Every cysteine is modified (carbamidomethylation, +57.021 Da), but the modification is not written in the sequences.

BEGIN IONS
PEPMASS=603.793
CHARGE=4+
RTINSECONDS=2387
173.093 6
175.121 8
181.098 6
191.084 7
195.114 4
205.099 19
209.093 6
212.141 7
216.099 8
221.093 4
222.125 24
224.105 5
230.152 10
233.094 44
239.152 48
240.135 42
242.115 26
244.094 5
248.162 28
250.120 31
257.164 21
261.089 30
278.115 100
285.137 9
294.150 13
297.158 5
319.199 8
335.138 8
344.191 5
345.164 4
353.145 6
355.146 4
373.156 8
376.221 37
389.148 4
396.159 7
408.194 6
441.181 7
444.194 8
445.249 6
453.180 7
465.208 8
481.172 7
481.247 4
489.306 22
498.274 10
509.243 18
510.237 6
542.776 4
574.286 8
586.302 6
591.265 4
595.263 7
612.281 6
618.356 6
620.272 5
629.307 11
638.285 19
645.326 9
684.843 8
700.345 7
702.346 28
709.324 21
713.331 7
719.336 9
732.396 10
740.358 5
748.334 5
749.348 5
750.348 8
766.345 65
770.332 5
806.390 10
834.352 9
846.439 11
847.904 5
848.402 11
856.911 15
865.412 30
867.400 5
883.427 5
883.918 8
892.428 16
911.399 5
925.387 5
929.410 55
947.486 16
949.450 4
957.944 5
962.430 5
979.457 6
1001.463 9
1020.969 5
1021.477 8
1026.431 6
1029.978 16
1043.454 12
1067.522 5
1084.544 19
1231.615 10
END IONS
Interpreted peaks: 248.162 is y2 +TK; 319.199 is y3 +A; 376.221 is y4 +G; 489.306 is y5 +I; 618.356 is y6 +E; 732.396 is y7 +N; 846.439 is y8 +N; 947.486 is y9 +T; 1084.544 is y10 +H; 542.776 is y10²⁺; 1231.615 is y11 +F; 684.843 is y12²⁺ +H; 806.390 is y14²⁺ +NE; 856.911 is y15²⁺ +T; 892.428 is y16²⁺ +A; 957.944 is y17²⁺ +M; 1001.463 is y18²⁺ +S; 1029.978 is y19²⁺ +G; 719.336 is y20³⁺ +P; 257.164 is b2 +KQ; 498.274 is b5 +PGS; 629.307 is b6 +M; 700.345 is b7 +A; 962.430 is b17²⁺; 230.152 is y2-H2O; 1067.522 is y10-NH3; 740.358 is y13-H2O²⁺; 847.904 is y15-H2O²⁺; 848.402 is y15-NH3²⁺; 883.427 is y16-H2O²⁺; 883.918 is y16-NH3²⁺; 1020.969 is y19-H2O²⁺; 239.152 is b2-H2O; 240.135 is b2-NH3; 481.247 is b5-NH3; 612.281 is b6-NH3; 224.105 is int(PGS-H2O); 242.115 is int(PGS); 373.156 is int(PGSM); 444.194 is int(PGSMA); 1021.477 is y19-H2O²⁺ isotope
Interpretation: KQPGSMATNEHFHTNNEIGATK (secure, 99%)
Molecular formula: C101H158N32O35S | Monoisotopic mass: 2411.1288 Da | Backbone bonds with an ion: 18 of 21 | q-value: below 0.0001 | Order taken from the database: K1-Q2, N9-E10, T21-K22
Probable second peptide in the scan: YNYGAETNM(+15.99)K, 2+, precursor 603.76. Ions: 278.115 is b2; 294.150 is y2; 408.194 is y3; 441.181 is b3; 509.243 is y4; 638.285 is y5; 709.324 is y6; 766.345 is y7; 929.410 is y8; 1043.454 is y9

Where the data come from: The sample was prepared from Bombyx mori. Conditions of this sample: material: whole animal; time: egg, freshly laid (white); stage: egg. The digestion used trypsin. Spectra were recorded on Orbitrap Exploris 480 using HCD fragmentation.